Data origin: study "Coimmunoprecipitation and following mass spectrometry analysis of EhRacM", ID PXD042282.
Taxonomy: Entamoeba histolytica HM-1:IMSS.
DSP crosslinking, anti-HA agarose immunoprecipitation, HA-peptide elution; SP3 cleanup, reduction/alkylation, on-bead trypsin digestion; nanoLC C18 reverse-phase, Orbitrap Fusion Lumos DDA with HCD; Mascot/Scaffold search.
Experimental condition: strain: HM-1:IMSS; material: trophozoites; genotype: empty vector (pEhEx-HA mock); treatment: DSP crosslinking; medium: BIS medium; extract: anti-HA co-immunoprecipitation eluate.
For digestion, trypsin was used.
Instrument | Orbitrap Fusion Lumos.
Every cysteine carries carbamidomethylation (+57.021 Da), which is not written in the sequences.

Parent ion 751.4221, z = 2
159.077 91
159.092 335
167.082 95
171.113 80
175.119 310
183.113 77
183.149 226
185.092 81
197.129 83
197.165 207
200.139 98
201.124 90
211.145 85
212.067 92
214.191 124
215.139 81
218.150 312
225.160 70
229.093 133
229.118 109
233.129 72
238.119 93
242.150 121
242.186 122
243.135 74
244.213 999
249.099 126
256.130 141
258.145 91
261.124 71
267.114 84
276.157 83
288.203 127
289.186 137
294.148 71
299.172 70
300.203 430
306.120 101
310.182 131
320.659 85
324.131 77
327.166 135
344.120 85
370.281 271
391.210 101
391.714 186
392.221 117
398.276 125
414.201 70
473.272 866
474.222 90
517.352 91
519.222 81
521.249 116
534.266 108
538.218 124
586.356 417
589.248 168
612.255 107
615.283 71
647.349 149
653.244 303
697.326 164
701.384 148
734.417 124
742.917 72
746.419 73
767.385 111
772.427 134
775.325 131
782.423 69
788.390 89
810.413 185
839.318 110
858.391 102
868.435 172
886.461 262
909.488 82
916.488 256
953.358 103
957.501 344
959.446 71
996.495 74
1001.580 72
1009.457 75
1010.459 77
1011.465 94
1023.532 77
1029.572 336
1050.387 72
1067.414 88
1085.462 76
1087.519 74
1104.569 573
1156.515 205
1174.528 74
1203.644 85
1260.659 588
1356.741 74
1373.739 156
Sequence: KIGVFANADLPSAAK
Estimated confidence: almost certain, 99%
Monoisotopic mass: 1500.8300 Da
Precursor mass error: -0.3 ppm
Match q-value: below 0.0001
Protein: Pyruvate, phosphate dikinase (PPDK, P37213)
Location: 533-547
Taxon: Entamoeba histolytica
Ions assigned: 473.27 is y5, 1260.66 is y13, 1104.57 is y11, 586.36 is y6, 957.50 is y10, 1029.57 is b10, 218.15 is y2, 370.28 is a4, 886.46 is y9, 916.49 is b9, 1373.74 is y14, 701.38 is y7, 256.13 is int(PSA), 289.19 is y3, 327.17 is int(PSAA), 772.43 is y8, 398.28 is b4, 214.19 is a2, 242.19 is b2, 200.14 is y2-H2O, 238.12 is int(PSA-H2O), 201.12 is y2-NH3, 1203.64 is y12, 1001.58 is a10, 225.16 is b2-NH3, 414.20 is int(NADL)